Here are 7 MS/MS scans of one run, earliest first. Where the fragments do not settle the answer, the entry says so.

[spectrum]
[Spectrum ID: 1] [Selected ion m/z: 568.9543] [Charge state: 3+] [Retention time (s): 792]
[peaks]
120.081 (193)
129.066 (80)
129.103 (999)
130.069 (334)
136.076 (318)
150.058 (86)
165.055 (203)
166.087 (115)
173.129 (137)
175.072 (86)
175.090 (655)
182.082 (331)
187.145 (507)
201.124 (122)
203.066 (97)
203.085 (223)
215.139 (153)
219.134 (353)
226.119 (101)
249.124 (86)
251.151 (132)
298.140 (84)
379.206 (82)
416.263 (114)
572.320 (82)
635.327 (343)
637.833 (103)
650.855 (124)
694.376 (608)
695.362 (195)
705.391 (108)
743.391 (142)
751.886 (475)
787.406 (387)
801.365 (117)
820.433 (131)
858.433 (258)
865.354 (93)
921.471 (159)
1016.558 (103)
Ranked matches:
1. MADSGARGSSQQIRQL: highly likely
Backbone bonds with an ion: 6 of 15
Neutral mass: 1703.841 Da
Peak labels:
- 175.090: a2
- 203.085: b2
- 416.263: y3
- 650.855: y12^2
- 694.376: y13^2
- 751.886: y14^2
- 787.406: y15^2
- 1016.558: y9

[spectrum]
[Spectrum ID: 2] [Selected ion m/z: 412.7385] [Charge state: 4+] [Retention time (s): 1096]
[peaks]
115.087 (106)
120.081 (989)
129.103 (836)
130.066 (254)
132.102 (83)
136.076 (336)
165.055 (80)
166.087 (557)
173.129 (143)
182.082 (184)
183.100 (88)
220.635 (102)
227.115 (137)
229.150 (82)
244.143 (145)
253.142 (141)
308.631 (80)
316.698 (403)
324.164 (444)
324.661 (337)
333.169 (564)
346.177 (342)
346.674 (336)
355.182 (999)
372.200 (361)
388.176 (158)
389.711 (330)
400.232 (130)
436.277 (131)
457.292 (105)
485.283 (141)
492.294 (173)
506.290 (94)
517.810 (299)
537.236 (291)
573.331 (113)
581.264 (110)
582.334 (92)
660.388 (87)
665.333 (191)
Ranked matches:
1. SRQIEAARIAITRY: highly likely
Backbone bonds with an ion: 5 of 13
Neutral mass: 1646.925 Da
Peak labels:
- 136.076: immonium Y
- 182.082: y1
- 227.115: b2-NH3
- 244.143: b2
- 372.200: b3
- 457.292: a4
- 485.283: b4
- 517.810: y9^2
- 573.331: y10-H2O^2
- 582.334: y10^2

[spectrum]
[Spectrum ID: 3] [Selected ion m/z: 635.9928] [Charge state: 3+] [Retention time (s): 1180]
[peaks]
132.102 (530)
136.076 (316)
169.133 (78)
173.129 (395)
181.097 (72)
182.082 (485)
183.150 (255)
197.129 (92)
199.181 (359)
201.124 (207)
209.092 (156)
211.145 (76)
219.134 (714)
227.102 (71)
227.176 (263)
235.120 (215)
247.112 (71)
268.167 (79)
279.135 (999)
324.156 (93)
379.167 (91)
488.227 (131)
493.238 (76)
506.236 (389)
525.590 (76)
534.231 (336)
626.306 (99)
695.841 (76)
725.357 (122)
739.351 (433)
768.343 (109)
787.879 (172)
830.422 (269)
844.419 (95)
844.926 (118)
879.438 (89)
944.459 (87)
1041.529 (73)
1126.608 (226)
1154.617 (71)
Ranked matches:
1. [Formyl]-VGPDHPHQAQRPEPISL: less likely
Neutral mass: 1904.957 Da
Peak labels:
- 132.102: y1
- 201.124: y2-H2O
- 219.134: y2
- 324.156: internal PEP
- 506.236: a5
- 534.231: b5
- 626.306: b11^2
- 739.351: b13^2
- 768.343: b7
- 787.879: b14^2
- 844.419: b15^2
- 844.926: b15^2 13C

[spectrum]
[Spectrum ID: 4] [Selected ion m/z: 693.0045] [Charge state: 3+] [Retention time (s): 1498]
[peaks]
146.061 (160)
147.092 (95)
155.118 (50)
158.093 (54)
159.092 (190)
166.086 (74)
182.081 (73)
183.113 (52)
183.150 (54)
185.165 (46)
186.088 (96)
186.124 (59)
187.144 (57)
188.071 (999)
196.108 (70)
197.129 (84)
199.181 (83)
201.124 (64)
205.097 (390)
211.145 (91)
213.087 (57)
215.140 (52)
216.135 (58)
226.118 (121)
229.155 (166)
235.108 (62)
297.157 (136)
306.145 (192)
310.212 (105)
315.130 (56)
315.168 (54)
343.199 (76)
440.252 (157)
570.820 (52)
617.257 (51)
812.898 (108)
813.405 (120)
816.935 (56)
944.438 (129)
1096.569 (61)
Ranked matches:
1. [Formyl]-SKASNTKTHIGQEVDFTW: about even
Neutral mass: 2075.992 Da
Peak labels:
- 159.092: immonium W
- 205.097: y1
- 216.135: a2
- 226.118: b2-H2O
- 297.157: b3-H2O
- 306.145: y2
- 315.130: internal GQE
- 315.168: b3
- 812.898: b15^2
- 813.405: b15^2 13C
- 1096.569: b10

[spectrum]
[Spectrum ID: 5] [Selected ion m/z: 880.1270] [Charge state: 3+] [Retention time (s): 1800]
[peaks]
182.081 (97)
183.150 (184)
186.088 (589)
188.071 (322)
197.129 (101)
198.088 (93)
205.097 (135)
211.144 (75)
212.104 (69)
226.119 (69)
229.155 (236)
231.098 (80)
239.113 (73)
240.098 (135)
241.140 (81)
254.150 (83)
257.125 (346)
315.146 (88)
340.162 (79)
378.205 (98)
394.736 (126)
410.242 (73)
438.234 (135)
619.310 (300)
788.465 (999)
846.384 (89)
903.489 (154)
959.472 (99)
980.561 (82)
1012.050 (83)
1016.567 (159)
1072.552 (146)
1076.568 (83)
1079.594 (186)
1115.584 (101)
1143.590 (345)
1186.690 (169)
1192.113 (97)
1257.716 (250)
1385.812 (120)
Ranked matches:
1. NAATEEYVDM[Oxidation]IKAGIIDPTKVSRT: highly likely
Backbone bonds with an ion: 10 of 23
Neutral mass: 2637.359 Da
Peak labels:
- 186.088: b2
- 231.098: internal TE
- 239.113: b3-H2O
- 240.098: b3-NH3
- 257.125: b3
- 340.162: b4-H2O
- 394.736: y7^2
- 788.465: y7
- 903.489: y8
- 1012.050: y18^2
- 1016.567: y9
- 1076.568: y19^2
- 1186.690: y11
- 1257.716: y12
- 1385.812: y13

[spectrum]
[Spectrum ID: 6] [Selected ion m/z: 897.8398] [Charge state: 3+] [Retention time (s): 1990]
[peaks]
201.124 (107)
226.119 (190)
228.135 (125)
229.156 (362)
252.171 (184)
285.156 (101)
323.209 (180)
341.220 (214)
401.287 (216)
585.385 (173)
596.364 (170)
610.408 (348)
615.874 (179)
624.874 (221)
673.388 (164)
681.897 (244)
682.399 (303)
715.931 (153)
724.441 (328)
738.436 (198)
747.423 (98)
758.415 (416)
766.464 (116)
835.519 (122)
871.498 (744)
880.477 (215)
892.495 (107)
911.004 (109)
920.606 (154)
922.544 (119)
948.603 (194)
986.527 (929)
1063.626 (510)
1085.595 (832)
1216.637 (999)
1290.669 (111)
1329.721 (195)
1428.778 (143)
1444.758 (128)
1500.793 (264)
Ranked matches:
1. [Formyl]-IKALRPQIDKGNIMVDLNNERLL: highly likely
Backbone bonds with an ion: 14 of 22
Neutral mass: 2690.498 Da
Peak labels:
- 226.119: internal PQ
- 228.135: internal NI
- 252.171: b2-H2O
- 285.156: internal GNI
- 323.209: b3-H2O
- 341.220: b3
- 401.287: y3
- 596.364: b10^2
- 610.408: b5
- 615.874: b11-H2O^2
- 624.874: b11^2
- 673.388: b12-NH3^2
- 681.897: b12^2
- 682.399: b12^2 13C
- 738.436: b13^2
- 758.415: y6
- 835.519: b7
- 871.498: y7
- 911.004: b16^2
- 920.606: a8
- 948.603: b8
- 986.527: y8
- 1063.626: b9
- 1085.595: y9
- 1216.637: y10
- 1329.721: y11
- 1500.793: y13

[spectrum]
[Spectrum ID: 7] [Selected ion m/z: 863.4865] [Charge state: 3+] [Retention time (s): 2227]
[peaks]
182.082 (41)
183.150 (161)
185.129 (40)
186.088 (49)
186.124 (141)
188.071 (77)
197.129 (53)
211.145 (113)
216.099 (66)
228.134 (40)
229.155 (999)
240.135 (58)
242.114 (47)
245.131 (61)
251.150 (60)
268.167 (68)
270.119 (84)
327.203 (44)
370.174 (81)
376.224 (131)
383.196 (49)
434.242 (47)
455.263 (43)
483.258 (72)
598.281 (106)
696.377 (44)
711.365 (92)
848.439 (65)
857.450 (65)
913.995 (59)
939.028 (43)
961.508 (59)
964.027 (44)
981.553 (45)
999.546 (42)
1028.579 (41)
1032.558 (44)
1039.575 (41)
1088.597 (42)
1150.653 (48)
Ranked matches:
1. LPGSQIDLHPVRDLDGLVGKTFPL picked at isotope +1: highly likely
Backbone bonds with an ion: 9 of 23
Neutral mass: 2587.438 Da (M+1 peak)
Peak labels:
- 183.150: a2
- 186.124: internal GK
- 197.129: internal PV
- 211.145: b2
- 216.099: internal SQ
- 229.155: y2
- 242.114: internal PGS
- 245.131: internal FP
- 251.150: internal LH
- 268.167: b3
- 327.203: internal GLVG
- 370.174: internal PGSQ
- 376.224: y3
- 434.242: internal GKTF
- 455.263: a5
- 483.258: b5
- 598.281: internal PGSQID
- 711.365: b7
- 848.439: b16-H2O^2
- 857.450: b16^2
- 913.995: b17^2
- 961.508: b9
- 1028.579: y10-H2O

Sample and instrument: Sampled organism(s): Nitrospira moscoviensis. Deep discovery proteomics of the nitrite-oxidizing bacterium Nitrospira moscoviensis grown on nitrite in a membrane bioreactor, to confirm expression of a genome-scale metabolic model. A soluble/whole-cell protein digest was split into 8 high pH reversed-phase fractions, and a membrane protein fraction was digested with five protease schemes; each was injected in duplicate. Cleavage enzyme: chymotrypsin. Mass spectrometer: Q Exactive.